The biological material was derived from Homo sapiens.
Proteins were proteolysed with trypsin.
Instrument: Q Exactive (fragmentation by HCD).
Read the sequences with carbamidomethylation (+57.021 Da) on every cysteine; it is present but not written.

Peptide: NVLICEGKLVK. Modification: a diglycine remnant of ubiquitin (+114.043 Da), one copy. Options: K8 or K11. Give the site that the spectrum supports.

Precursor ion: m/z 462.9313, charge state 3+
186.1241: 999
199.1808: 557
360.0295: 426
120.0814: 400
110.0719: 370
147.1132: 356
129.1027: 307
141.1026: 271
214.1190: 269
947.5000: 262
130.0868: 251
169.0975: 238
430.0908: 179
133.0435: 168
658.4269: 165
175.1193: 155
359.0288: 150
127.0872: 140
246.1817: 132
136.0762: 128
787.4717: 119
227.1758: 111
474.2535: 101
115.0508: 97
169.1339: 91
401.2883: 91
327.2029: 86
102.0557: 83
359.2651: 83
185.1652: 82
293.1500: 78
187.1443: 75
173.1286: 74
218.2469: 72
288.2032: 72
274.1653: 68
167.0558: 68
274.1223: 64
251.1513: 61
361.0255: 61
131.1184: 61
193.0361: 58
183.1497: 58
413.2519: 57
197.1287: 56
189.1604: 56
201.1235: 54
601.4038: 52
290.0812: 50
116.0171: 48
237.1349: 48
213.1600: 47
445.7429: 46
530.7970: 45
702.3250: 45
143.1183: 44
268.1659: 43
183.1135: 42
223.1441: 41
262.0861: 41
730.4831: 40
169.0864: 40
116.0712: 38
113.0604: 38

Localized to K8: NVLICEGK[GG]LVK. It is K8, and not K11, that fits y1 at 147.1132, y2 at 246.1817 and y3 at 359.2651.

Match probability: 99%
Matched peaks: 186.1241 a2, 147.1132 y1, 129.1027 y1-H2O, 214.1190 b2, 947.5000 y7, 130.0868 y1-NH3, 133.0435 Imm-C(cam), 658.4269 y5, 246.1817 y2, 787.4717 y6, 474.2535 y7++, 327.2029 b3, 102.0557 Imm-E, 359.2651 y3, 413.2519 internal GK[GG]L, 601.4038 y4, 530.7970 y8++